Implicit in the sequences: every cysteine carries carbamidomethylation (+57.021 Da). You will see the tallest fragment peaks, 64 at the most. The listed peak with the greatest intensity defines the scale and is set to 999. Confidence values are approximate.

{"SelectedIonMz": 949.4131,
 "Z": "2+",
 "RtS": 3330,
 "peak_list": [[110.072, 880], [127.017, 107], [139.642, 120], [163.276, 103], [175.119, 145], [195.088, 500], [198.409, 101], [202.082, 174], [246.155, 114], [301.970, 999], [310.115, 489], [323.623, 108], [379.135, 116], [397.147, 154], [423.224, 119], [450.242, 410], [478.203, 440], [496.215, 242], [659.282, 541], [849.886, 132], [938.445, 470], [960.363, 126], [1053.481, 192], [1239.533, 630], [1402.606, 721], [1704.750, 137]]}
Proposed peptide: HGDSVYGEDTQCVGFAR
Confidence: secure, 99%
Not ruled out: nothing close
Modifications: only the fixed ones
Observed mass: 1896.812 Da
Stretches of unproven order: H1-G2, G7-E8, T10-V13, G14-F15
Annotated peaks: 110.072: imm. H, 1402.606: y12, 1239.533: y11, 659.282: b6, 195.088: b2, 310.115: b3, 938.445: y8, 478.203: b5-H2O, 450.242: y4, 496.215: b5, 1053.481: y9, 397.147: b4, 175.119: y1, 960.363: b9, 379.135: b4-H2O, 246.155: y2

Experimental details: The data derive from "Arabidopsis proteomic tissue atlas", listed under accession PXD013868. The sample was taken from Arabidopsis thaliana. Sample details: strain: Columbia-0; genotype: wild type. Digestion: trypsin. These are HCD spectra acquired on Q Exactive HF.